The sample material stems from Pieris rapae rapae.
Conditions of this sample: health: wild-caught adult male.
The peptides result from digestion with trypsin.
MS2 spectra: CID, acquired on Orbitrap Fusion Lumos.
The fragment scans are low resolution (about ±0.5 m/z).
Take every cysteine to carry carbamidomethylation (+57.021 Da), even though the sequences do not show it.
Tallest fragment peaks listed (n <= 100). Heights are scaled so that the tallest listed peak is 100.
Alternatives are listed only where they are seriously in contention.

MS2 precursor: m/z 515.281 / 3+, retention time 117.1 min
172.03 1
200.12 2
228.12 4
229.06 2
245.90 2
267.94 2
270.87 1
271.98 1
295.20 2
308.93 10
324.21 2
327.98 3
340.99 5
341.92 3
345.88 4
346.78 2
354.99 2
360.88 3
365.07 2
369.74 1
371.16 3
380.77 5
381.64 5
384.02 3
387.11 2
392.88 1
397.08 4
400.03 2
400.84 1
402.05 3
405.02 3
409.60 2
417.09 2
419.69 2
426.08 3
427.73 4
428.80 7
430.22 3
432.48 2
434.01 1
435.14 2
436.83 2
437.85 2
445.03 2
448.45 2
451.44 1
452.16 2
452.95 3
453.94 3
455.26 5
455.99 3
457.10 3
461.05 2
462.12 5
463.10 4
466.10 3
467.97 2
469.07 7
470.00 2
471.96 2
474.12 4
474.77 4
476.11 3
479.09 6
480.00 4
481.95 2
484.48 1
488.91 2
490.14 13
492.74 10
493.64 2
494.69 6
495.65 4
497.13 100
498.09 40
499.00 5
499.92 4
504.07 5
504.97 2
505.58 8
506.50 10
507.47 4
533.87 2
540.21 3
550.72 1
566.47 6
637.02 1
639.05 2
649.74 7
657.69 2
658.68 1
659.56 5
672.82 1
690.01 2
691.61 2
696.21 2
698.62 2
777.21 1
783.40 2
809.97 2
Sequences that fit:
1. NILSEIIASIEDAR, 90%
PTMs: none
Monoisotopic mass: 1542.8253 Da
Bonds covered: 1 of 13
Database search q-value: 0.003
Observed mass: 1542.821 Da
Residues the ladder does not order: N1-I10, E11-R14
Fragment assignments: 200.12 [a2]; 490.14 [y4]